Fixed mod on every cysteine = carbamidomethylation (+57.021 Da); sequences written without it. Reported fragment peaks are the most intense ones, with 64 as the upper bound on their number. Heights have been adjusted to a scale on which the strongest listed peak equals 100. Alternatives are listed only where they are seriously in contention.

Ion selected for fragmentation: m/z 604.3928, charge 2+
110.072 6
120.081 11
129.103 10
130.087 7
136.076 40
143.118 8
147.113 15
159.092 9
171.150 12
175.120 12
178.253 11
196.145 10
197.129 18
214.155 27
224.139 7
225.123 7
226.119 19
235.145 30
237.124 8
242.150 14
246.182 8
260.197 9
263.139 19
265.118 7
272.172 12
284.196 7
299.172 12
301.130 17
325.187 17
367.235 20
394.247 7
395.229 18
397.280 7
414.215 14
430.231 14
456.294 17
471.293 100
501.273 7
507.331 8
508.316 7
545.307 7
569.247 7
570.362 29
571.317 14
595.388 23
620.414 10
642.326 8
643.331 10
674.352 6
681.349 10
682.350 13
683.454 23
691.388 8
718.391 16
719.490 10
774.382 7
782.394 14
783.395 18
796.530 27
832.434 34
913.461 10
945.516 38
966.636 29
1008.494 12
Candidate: QLGLLIVPQVK
Estimated confidence: very high
Chemical formula: C57H102N14O14
Calculated monoisotopic mass: 1206.7700 Da
Intensity explained: 40%
Neutral mass: 1206.771 Da
Identified fragments:
110.072 6 n/a
120.081 11 n/a
129.103 10 y1-H2O
130.087 7 y1-NH3
136.076 40 n/a
143.118 8 n/a
147.113 15 y1
159.092 9 n/a
171.150 12 n/a
175.120 12 n/a
178.253 11 n/a
196.145 10 n/a
197.129 18 n/a
214.155 27 a2
224.139 7 b2-H2O
225.123 7 b2-NH3
226.119 19 n/a
235.145 30 n/a
237.124 8 n/a
242.150 14 b2
246.182 8 y2
260.197 9 n/a
263.139 19 n/a
265.118 7 n/a
272.172 12 n/a
284.196 7 int. LGL
299.172 12 b3
301.130 17 n/a
325.187 17 int. VPQ
367.235 20 n/a
394.247 7 b4-H2O
395.229 18 b4-NH3
397.280 7 int. LGLL
414.215 14 n/a
430.231 14 n/a
456.294 17 n/a
471.293 100 y4
501.273 7 n/a
507.331 8 b5-H2O
508.316 7 b5-NH3
545.307 7 n/a
569.247 7 n/a
570.362 29 y5
571.317 14 n/a
595.388 23 p-H2O²⁺
620.414 10 b6-H2O
642.326 8 n/a
643.331 10 n/a
674.352 6 n/a
681.349 10 n/a
682.350 13 n/a
683.454 23 n/a
691.388 8 n/a
718.391 16 n/a
719.490 10 n/a
774.382 7 n/a
782.394 14 n/a
783.395 18 n/a
796.530 27 y7
832.434 34 n/a
913.461 10 n/a
945.516 38 n/a
966.636 29 y9
1008.494 12 n/a
Apparently also in the isolation window: YHLIDVGNITYEELK, charge 3, m/z 602.98; its peaks: 260.197: y2; 301.130: b2; 414.215: b3; 642.326: b5; 681.349: y5; 782.394: y6

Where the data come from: Species of origin: Moorella thermoacetica ATCC 39073. Sample conditions: strain: ATCC 39073. Protein digestion was performed with trypsin. Instrument: Orbitrap Fusion Lumos (fragmentation by HCD).